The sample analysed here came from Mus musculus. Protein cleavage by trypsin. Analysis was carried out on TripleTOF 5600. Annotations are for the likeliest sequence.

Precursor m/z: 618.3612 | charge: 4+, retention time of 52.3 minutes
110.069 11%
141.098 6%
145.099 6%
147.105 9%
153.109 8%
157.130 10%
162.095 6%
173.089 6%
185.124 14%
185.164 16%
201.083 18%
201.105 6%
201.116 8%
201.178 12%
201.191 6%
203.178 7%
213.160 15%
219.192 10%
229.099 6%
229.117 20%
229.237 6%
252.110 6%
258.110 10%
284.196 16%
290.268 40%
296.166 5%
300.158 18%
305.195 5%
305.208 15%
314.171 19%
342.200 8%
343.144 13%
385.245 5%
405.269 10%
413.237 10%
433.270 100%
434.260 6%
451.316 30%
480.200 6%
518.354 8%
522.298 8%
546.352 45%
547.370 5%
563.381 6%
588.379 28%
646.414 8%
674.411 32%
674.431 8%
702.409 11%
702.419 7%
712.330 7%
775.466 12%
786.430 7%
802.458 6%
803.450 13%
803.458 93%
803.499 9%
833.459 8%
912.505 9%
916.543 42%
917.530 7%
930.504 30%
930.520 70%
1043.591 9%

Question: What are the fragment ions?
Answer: y_1 +K(itraq8) = 451.316 | y_2 +H = 588.379 | y_3 +N = 702.419 | y_4 +M = 833.459 | y_5 +P = 930.520 | y_6 +L = 1043.591 | y_6^2+ = 522.298 | b_1 +(itraq8)-Q = 433.270 | b_2 +I = 546.352 | b_3 +Q = 674.411 | b_4 +E = 803.458 | b_5 +L = 916.543 | b_4-17 = 786.430 | a_1 = 405.269 | a_2 = 518.354 | a_3 = 646.414 | internal LV-28 = 185.164 | internal PM-28 = 201.105 | internal LV = 213.160 | internal PM = 229.099 | internal VE = 229.117 | internal NH = 252.110 | internal AIV = 284.196 | internal EAI = 314.171 | internal ELV = 342.200 | internal PMN = 343.144 | internal LVEA = 413.237 | internal PMNH = 480.200 | immonium H = 110.069

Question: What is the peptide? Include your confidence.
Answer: (itraq8)-QIQELVEAIVLPMNHK(itraq8) (confident)

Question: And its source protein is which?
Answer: 26S proteasome regulatory subunit 6A (Psmc3, O88685), residues 197 to 212.